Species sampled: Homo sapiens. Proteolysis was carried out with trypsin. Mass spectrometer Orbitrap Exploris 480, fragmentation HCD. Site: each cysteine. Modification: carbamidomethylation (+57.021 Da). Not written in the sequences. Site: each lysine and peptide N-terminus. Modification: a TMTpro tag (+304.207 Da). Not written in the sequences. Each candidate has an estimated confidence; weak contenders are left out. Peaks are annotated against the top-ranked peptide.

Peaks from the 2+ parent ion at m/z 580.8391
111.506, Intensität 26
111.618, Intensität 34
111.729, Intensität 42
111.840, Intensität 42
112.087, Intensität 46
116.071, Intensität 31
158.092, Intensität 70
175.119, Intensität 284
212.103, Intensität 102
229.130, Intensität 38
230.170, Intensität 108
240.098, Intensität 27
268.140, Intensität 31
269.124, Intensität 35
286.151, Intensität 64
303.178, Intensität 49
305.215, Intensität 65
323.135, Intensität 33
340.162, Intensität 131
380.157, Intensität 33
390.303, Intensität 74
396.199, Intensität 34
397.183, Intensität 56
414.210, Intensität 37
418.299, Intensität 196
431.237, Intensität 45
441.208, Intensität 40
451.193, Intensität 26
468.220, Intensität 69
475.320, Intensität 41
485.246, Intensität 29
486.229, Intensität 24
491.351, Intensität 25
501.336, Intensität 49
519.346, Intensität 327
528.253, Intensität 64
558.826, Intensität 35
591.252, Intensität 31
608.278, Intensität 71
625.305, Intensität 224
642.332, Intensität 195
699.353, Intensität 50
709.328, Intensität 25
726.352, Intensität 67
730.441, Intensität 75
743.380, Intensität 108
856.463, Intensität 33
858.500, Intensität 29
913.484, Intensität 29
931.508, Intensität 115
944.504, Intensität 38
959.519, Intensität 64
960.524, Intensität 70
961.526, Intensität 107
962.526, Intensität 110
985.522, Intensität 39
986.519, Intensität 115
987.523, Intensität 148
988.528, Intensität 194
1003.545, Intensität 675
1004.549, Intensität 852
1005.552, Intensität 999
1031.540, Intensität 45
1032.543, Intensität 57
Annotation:
ion	m/z
y1	175.119
y2	303.178
y3	431.237
y5	642.332
y6	743.380
b1	418.299
b2	519.346
b4	730.441
b5	858.500
y1-NH3	158.092
y2-NH3	286.151
y3-NH3	414.210
y4-NH3	528.253
y5-NH3	625.305
y6-NH3	726.352
b2-H2O	501.336
a1	390.303
a2	491.351
int. PNQ	340.162
int. TPNQ	441.208
int. PNQQ	468.220
imm. R-NH3	112.087
tag ion	305.215
Shortlist:
1. LTPNQQR | 0.99
Modified residues: only the fixed ones; Formula: C43[13C]7H86N14[15N]2O15; Explained intensity: 33%; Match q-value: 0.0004; Protein's organism: Homo sapiens; Neutral mass: 1159.664 Da